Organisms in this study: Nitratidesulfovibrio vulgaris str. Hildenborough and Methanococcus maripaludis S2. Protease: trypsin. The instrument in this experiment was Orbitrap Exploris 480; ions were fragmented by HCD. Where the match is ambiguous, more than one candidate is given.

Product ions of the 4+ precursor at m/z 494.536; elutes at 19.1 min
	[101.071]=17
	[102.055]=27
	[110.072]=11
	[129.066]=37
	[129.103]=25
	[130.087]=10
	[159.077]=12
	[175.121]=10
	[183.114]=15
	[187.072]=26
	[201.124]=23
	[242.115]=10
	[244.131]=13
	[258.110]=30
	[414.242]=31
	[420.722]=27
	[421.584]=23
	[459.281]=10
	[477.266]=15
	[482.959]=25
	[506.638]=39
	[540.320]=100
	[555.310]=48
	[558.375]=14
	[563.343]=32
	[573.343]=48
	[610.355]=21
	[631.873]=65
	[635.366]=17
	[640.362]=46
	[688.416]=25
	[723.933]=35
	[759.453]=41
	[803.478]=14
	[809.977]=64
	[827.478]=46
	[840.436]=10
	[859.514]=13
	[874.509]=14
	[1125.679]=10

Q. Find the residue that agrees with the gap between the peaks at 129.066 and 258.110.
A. It works out to 129.044, which fits glutamate (E) (residue mass 129.043).

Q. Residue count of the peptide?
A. 20 residues.

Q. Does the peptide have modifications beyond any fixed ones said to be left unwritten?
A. No, none to report.

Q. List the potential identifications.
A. AGEVTAALHGLKPGDKVGVR (confident, 99%)

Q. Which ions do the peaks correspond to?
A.
101.071 a2
102.055 imm. E
110.072 imm. H
129.066 b2
159.077 int GE-CO
175.121 y1
183.114 int VT-H2O
187.072 int GE
201.124 int VT
244.131 int DK
258.110 b3
414.242 y8 2+
421.584 y12 3+
459.281 y13 3+
482.959 y14 3+
506.638 y15 3+
540.320 y16 3+
558.375 y5
563.343 y11 2+
573.343 y17 3+
631.873 y12 2+
635.366 y19 3+
688.416 y13 2+
723.933 y14 2+
759.453 y15 2+
809.977 y16 2+
827.478 y8
859.514 y17 2+
1125.679 y11

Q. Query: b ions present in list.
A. b2 and b3.

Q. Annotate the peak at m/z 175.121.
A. The signal at m/z 175.121 corresponds to y1, namely the last residue (R), charge 1+.

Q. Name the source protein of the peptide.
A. Hydrogenase, putative (DVU_2399, Q729F2, Nitratidesulfovibrio vulgaris), residues 85 to 104.